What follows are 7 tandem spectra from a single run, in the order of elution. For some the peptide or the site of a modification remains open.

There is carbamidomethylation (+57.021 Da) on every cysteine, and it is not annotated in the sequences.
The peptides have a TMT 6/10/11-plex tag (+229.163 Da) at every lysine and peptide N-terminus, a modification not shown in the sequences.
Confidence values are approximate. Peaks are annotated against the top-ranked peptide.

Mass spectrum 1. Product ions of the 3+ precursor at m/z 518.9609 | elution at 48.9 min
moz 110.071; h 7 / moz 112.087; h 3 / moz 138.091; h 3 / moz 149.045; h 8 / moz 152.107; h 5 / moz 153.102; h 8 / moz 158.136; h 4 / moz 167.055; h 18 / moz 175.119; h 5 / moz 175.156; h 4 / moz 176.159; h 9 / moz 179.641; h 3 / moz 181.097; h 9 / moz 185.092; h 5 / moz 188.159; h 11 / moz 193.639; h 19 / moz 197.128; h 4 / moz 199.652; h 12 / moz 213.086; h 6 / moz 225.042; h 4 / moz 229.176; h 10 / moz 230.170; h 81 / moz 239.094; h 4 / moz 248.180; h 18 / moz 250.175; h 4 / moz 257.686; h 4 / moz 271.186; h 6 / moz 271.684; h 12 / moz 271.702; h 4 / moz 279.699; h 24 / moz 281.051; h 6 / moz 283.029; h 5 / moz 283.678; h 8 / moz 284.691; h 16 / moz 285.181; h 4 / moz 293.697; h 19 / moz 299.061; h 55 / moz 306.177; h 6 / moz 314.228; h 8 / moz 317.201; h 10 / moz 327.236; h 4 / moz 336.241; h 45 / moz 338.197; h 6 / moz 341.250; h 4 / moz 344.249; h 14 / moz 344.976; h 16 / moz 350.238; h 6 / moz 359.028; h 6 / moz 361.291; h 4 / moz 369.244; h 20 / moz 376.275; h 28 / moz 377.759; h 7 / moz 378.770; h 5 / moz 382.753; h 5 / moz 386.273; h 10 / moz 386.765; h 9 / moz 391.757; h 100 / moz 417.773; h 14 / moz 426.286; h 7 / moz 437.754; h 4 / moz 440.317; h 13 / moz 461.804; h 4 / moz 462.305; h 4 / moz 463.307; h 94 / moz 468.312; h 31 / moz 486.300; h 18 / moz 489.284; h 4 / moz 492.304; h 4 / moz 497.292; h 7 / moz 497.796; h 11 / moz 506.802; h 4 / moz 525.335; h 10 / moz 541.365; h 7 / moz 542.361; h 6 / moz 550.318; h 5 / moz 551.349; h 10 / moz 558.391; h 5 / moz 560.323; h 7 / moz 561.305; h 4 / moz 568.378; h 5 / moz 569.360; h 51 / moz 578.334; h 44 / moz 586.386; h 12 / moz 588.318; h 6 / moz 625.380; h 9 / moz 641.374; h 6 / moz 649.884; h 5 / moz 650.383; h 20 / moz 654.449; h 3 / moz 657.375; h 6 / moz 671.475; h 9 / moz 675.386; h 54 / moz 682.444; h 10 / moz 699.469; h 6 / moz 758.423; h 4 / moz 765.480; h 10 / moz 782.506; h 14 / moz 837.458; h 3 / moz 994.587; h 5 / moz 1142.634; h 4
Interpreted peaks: imm R-NH3 = 112.087 | PD-CO internal = 185.092 | b1++ = 193.639 | PD internal = 213.086 | intact tag = 230.170 | b3-H2O++ = 284.691 | b3-NH3++ = 285.181 | b3++ = 293.697 | y4++ = 338.197 | b4++ = 350.238 | y1+ = 376.275 | b1+ = 386.273 | b5-H3PO4++ = 391.757 | y2+ = 463.307 | b2-NH3+ = 468.312 | p-H3PO4+++ = 486.300 | b7-H3PO4++ = 497.796 | a3+ = 558.391 | y3-H2O+ = 560.323 | y3-NH3+ = 561.305 | b3-H2O+ = 568.378 | b3-NH3+ = 569.360 | y3+ = 578.334 | b3+ = 586.386 | y4-H2O+ = 657.375 | a4+ = 671.475 | y4+ = 675.386 | b4-NH3+ = 682.444 | b4+ = 699.469 | y5-H3PO4+ = 758.423 | b5-H3PO4+ = 782.506 | b7-H3PO4+ = 994.587
Match: RVTLT(ph)PDSK
Match probability: 99%
Competing matches: none
Species: Homo sapiens

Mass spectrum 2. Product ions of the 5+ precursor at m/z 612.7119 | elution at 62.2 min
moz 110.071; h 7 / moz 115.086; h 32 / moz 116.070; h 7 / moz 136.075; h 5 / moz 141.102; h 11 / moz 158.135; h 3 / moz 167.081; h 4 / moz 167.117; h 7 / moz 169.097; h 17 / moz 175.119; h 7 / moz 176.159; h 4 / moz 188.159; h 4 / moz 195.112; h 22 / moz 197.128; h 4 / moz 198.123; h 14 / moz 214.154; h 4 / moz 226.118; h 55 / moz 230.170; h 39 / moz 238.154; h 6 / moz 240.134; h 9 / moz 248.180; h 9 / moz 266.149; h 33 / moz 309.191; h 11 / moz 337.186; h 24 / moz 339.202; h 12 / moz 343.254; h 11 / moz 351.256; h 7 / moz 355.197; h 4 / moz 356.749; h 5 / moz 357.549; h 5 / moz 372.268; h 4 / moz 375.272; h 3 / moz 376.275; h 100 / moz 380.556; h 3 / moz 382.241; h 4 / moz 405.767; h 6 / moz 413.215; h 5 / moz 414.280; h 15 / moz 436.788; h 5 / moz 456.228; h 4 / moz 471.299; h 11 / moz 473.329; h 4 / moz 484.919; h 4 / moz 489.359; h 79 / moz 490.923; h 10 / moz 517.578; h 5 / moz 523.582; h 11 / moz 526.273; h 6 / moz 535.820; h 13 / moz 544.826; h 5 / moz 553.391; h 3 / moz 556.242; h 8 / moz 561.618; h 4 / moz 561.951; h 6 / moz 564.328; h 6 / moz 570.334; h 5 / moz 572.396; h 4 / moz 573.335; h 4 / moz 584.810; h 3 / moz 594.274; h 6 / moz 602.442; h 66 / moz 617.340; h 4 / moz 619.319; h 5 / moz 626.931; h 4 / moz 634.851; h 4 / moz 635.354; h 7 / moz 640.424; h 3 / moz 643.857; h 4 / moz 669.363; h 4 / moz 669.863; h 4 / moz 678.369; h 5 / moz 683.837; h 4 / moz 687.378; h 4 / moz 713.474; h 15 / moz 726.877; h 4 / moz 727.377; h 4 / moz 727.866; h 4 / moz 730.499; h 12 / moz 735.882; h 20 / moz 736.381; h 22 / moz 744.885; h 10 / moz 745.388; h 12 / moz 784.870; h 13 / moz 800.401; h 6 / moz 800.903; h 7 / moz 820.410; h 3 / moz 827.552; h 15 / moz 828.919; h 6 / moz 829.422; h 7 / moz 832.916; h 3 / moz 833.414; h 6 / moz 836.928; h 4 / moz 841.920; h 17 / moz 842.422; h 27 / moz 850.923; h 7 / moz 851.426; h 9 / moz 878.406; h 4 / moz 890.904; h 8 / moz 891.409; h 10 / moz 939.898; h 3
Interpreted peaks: intact tag = 230.170 | PAA internal = 240.134 | PPA internal = 266.149 | PPAA internal = 337.186 | PQL internal = 339.202 | b2++ = 372.268 | y1+ = 376.275 | y5-NH3++ = 405.767 | y5++ = 414.280 | b3++ = 436.788 | b4-H3PO4++ = 471.299 | y2+ = 489.359 | b5-H3PO4++ = 535.820 | b5++ = 584.810 | y3+ = 602.442 | b6-H2O++ = 619.319 | b7-H3PO4++ = 643.857 | b7-H2O++ = 683.837 | b8-H3PO4++ = 687.378 | y4-NH3+ = 713.474 | y4+ = 730.499 | b9-H3PO4++ = 744.885 | b9-H3PO4++ 13C = 745.388 | b9-H2O++ = 784.870 | y5+ = 827.552 | y13-H2O++ = 829.422 | b11-H2O++ = 939.898
Match: KRES(ph)ESESDET(ph)PPAAPQLIK
Match probability: 45%
Competing matches: KRES(ph)ES(ph)ESDETPPAAPQLIK (45%); KRES(ph)ESES(ph)DETPPAAPQLIK (5%)
Species: Homo sapiens

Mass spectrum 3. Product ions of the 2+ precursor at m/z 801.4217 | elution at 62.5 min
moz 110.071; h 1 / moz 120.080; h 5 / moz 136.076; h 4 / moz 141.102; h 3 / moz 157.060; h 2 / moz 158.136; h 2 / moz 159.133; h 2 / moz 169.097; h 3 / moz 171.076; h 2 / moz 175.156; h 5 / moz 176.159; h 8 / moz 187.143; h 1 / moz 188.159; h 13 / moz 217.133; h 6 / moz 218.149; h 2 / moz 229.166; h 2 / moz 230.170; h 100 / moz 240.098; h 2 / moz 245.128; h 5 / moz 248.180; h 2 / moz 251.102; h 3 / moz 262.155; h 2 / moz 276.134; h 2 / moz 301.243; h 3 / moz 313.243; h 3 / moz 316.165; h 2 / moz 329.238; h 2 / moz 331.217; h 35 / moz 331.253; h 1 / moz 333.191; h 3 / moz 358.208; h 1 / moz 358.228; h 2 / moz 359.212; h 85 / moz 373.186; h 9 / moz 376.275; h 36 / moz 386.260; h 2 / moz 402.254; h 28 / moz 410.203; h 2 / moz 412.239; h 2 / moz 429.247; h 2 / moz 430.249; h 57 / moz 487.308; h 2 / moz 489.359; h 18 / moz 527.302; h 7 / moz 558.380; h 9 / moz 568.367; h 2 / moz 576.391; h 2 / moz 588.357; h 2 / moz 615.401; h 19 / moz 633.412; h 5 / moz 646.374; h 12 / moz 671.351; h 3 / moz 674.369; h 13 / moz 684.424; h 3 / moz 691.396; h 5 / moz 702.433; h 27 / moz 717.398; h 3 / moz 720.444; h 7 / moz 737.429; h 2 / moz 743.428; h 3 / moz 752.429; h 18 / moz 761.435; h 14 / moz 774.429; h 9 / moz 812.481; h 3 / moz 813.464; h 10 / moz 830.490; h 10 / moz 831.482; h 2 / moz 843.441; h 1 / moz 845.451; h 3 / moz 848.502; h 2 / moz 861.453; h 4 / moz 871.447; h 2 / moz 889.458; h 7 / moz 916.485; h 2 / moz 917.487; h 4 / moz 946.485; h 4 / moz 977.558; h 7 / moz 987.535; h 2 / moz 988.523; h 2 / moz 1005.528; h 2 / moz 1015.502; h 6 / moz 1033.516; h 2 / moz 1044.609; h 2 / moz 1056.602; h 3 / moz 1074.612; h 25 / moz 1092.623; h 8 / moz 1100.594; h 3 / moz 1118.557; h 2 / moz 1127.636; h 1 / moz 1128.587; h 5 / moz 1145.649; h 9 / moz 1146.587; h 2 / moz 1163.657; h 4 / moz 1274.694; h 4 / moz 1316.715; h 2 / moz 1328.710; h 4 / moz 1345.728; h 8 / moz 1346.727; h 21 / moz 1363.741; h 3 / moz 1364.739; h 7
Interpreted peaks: imm F = 120.080 | AP-CO internal = 141.102 | AP internal = 169.097 | PF-CO internal = 217.133 | intact tag = 230.170 | PF internal = 245.128 | FQ internal = 276.134 | APF internal = 316.165 | a1+ = 331.217 | b1+ = 359.212 | PFQ internal = 373.186 | y1+ = 376.275 | a2+ = 402.254 | b2-H2O+ = 412.239 | b2+ = 430.249 | y2+ = 489.359 | b3+ = 527.302 | y3-H3PO4+ = 558.380 | y4-H3PO4+ = 615.401 | a4+ = 646.374 | b4+ = 674.369 | y5-H3PO4+ = 702.433 | p-H3PO4++ = 752.429 | y6-H3PO4+ = 830.490 | b6-H2O+ = 871.447 | b6+ = 889.458 | b7+ = 946.485 | y7-H3PO4+ = 977.558 | b8-H3PO4+ = 1015.502 | y8-H3PO4+ = 1074.612 | b9-H3PO4+ = 1128.587 | y9-H3PO4+ = 1145.649
Match: EAPFQSGS(ph)LK
Match probability: 85%
Competing matches: EAPFQS(ph)GSLK (15%)
Species: Homo sapiens

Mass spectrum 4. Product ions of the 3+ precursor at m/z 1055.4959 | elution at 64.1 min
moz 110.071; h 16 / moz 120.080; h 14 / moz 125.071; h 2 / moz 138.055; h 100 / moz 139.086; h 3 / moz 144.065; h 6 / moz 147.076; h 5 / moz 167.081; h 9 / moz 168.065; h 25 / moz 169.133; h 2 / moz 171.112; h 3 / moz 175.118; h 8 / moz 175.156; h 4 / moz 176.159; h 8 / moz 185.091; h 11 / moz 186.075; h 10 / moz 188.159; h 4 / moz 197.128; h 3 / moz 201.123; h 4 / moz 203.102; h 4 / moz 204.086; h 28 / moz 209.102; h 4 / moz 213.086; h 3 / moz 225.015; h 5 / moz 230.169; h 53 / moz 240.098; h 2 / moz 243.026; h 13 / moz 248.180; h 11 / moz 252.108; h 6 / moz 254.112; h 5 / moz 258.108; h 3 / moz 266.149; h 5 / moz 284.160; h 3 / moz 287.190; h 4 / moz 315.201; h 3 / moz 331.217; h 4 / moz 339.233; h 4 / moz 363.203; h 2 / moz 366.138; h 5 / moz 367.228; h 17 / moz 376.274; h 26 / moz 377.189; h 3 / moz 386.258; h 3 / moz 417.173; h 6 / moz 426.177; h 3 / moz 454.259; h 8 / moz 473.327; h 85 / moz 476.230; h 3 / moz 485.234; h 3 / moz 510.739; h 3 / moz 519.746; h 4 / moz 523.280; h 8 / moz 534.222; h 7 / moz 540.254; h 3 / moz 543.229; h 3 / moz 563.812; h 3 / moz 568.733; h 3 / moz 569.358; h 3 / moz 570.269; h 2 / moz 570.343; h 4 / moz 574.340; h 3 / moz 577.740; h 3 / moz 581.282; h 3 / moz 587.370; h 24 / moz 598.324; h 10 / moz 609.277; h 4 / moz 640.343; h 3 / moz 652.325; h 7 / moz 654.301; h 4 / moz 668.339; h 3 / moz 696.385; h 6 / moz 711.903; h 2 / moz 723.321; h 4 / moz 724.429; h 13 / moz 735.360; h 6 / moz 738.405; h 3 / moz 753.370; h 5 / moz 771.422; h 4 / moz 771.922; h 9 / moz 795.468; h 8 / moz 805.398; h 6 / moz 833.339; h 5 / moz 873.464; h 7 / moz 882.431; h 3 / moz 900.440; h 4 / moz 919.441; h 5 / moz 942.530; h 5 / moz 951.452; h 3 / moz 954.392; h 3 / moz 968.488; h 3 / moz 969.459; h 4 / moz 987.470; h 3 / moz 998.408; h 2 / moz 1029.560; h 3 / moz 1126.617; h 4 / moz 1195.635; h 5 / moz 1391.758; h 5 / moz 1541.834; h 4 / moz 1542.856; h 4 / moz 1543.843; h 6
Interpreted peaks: imm H = 110.071 | imm F = 120.080 | intact tag = 230.169 | a1+ = 339.233 | b1+ = 367.228 | y1+ = 376.274 | b5-H3PO4++ = 377.189 | b5-H2O++ = 417.173 | b5++ = 426.177 | b2+ = 454.259 | y2+ = 473.327 | b3-H3PO4+ = 523.280 | b7-H2O++ = 534.222 | PSFAH internal = 540.254 | b7++ = 543.229 | y8++ = 563.812 | y3-H2O+ = 569.358 | y3-NH3+ = 570.343 | b8-H2O++ = 577.740 | y3+ = 587.370 | y9-H3PO4++ = 598.324 | b4-H3PO4+ = 652.325 | PSFAHN internal = 654.301 | y11-H3PO4++ = 696.385 | y4+ = 724.429 | b5-H3PO4+ = 753.370 | y5+ = 795.468 | b5-H2O+ = 833.339 | b6-H3PO4+ = 900.440 | y6+ = 942.530 | b7-H3PO4+ = 987.470 | b6+ = 998.408 | y7+ = 1029.560 | y8+ = 1126.617 | y9-H3PO4+ = 1195.635 | y11-H3PO4+ = 1391.758
Match: HSS(ph)ETFSSTTTVTPVS(ph)PSFAHNPK
Match probability: 85%
Competing matches: HS(ph)SETFSSTTTVTPVS(ph)PSFAHNPK (5%)
Species: Homo sapiens

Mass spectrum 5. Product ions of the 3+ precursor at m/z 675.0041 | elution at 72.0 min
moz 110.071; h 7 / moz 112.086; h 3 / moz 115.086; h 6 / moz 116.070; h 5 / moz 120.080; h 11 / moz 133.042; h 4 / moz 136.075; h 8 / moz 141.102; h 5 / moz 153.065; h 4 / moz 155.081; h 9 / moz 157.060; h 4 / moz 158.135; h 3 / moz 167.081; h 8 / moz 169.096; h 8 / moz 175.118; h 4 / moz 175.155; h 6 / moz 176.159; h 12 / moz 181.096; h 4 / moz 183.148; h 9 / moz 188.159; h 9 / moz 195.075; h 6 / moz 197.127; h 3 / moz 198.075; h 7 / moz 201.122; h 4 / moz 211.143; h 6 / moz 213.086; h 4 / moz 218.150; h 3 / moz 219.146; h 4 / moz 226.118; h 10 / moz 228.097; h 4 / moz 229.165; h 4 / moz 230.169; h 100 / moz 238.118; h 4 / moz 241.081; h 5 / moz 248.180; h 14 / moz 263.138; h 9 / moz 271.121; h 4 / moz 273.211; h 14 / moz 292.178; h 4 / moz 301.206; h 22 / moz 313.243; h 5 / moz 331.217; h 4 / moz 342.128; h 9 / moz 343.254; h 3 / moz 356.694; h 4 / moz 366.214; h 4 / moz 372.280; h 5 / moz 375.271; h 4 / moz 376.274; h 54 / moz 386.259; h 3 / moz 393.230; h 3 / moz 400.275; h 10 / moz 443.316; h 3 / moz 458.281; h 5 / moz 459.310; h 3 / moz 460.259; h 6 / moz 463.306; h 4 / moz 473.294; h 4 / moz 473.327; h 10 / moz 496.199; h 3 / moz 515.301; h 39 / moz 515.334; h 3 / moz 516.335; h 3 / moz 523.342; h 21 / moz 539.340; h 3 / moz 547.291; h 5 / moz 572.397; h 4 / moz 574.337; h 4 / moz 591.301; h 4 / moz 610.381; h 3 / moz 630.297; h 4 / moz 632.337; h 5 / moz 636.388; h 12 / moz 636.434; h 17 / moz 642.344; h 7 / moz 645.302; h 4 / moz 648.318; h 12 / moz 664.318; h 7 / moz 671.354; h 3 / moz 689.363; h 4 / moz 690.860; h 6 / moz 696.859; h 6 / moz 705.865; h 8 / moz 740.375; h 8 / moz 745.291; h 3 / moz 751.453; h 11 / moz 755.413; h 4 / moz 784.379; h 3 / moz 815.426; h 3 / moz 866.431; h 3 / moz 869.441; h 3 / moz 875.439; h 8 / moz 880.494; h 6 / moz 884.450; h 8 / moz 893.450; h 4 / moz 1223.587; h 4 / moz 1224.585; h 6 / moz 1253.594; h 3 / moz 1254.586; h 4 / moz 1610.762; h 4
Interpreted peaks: imm R-NH3 = 112.086 | imm F = 120.080 | intact tag = 230.169 | a1+ = 273.211 | b1+ = 301.206 | a2+ = 372.280 | y1+ = 376.274 | b2+ = 400.275 | b3+ = 515.301 | y2+ = 523.342 | p-H3PO4+++ = 642.344 | b10-H3PO4++ = 645.302 | b5-H2O+ = 671.354 | b5+ = 689.363 | y10-H3PO4++ = 705.865 | y4+ = 751.453 | y5+ = 880.494
Match: AVDSSS(ph)MREDLFK
Match probability: 80%
Competing matches: AVDSS(ph)SMREDLFK (15%)
Species: Homo sapiens

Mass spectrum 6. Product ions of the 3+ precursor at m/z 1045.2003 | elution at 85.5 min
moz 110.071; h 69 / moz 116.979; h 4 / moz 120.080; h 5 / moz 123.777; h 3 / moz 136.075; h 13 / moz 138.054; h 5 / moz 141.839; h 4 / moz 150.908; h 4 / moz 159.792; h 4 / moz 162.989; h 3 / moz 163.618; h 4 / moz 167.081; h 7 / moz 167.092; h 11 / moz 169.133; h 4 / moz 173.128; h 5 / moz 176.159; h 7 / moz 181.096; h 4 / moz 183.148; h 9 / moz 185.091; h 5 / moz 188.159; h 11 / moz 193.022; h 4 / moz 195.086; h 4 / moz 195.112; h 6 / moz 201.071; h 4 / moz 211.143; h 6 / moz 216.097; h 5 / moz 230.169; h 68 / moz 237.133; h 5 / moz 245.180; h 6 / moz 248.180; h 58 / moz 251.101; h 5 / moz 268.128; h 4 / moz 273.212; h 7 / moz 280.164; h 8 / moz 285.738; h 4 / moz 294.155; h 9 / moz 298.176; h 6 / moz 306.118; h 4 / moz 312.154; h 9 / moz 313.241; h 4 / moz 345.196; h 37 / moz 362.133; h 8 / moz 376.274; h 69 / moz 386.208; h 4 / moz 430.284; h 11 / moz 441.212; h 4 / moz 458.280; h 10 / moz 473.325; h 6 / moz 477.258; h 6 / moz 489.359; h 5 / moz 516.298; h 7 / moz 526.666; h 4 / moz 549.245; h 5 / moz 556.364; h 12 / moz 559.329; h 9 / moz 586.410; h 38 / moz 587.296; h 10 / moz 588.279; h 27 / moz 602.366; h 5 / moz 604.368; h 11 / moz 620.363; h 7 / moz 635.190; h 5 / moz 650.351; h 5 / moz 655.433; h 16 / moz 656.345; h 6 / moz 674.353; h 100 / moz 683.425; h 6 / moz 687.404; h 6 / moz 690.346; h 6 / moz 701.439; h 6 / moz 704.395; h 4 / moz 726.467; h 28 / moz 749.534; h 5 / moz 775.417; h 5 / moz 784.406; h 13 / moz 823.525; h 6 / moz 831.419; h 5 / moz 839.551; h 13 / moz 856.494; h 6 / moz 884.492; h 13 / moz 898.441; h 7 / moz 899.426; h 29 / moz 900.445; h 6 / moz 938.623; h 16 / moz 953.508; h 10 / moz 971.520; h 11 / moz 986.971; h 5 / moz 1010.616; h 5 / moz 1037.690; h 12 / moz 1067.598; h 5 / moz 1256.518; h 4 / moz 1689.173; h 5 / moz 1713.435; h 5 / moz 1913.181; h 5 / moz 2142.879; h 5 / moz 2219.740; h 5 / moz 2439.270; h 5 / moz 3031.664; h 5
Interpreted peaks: imm H = 110.071 | GH-CO internal = 167.092 | PL-CO internal = 183.148 | GH internal = 195.086 | PL internal = 211.143 | NT internal = 216.097 | intact tag = 230.169 | HV internal = 237.133 | y2++ = 245.180 | PLS-H2O internal = 280.164 | GHV internal = 294.155 | PLS internal = 298.176 | b1+ = 345.196 | y1+ = 376.274 | a2+ = 430.284 | b2+ = 458.280 | y2+ = 489.359 | b3+ = 559.329 | y3+ = 586.410 | y4-H3PO4+ = 655.433 | b4-H2O+ = 656.345 | b4+ = 674.353 | y5-H3PO4+ = 726.467 | y6-H3PO4+ = 839.551 | a6+ = 856.494 | b6+ = 884.492 | y7-H3PO4+ = 938.623 | b7-H2O+ = 953.508 | b7+ = 971.520 | y8-H3PO4+ = 1037.690
Match: DITDPLSLNTCTDEGHVVLAS(ph)PLK
Match probability: 99%
Competing matches: none
Species: Homo sapiens

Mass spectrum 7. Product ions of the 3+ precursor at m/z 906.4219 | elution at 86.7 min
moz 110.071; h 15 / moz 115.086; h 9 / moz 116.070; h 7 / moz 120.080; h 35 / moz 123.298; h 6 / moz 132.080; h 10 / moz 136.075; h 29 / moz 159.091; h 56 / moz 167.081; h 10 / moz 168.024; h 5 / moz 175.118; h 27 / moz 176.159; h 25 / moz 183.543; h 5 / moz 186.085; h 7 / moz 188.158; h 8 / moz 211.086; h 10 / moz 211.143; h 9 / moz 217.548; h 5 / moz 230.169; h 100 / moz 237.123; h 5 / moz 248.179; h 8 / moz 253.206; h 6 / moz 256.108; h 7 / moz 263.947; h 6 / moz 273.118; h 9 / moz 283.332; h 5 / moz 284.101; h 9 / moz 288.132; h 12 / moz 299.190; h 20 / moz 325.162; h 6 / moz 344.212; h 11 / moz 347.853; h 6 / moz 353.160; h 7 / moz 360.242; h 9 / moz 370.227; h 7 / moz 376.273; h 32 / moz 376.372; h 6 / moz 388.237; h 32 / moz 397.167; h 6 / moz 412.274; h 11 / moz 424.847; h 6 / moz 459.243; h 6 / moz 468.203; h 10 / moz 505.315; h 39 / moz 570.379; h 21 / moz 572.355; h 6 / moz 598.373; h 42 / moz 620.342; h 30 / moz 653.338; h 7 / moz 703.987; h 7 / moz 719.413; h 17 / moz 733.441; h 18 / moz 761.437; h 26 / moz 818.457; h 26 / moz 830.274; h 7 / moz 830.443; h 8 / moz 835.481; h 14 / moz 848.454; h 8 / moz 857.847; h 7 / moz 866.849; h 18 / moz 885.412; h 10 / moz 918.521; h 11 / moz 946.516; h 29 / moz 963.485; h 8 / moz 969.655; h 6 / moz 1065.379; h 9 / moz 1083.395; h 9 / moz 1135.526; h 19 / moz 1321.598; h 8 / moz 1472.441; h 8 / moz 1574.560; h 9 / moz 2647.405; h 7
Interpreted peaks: imm Y = 136.075 | imm W = 159.091 | GQ internal = 186.085 | PL internal = 211.143 | intact tag = 230.169 | a2+ = 360.242 | b2-H2O+ = 370.227 | y1+ = 376.273 | b2+ = 388.237 | y2+ = 505.315 | a4+ = 570.379 | b4+ = 598.373 | y3+ = 620.342 | y4+ = 719.413 | a5+ = 733.441 | b5+ = 761.437 | b6+ = 818.457 | y5-H2O+ = 830.443 | y5+ = 848.454 | a7+ = 918.521 | b7+ = 946.516 | y6+ = 963.485 | y8+ = 1135.526 | y9+ = 1321.598
Match: GTPLYGQPS(ph)WWGDDEVDEK
Match probability: 99%
Competing matches: none
Species: Homo sapiens

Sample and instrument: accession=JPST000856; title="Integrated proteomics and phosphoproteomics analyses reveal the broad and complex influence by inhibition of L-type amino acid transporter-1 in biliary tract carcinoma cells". The sample is from Homo sapiens. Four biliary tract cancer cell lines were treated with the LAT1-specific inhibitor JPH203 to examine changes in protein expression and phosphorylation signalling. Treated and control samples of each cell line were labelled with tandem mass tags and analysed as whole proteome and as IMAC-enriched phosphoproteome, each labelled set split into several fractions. The sample: strain: KKU-100; material: biliary tract cancer cells; extract: IMAC phosphopeptide enrichment. The enzyme used for digestion was trypsin. Instrument for these spectra: Q Exactive.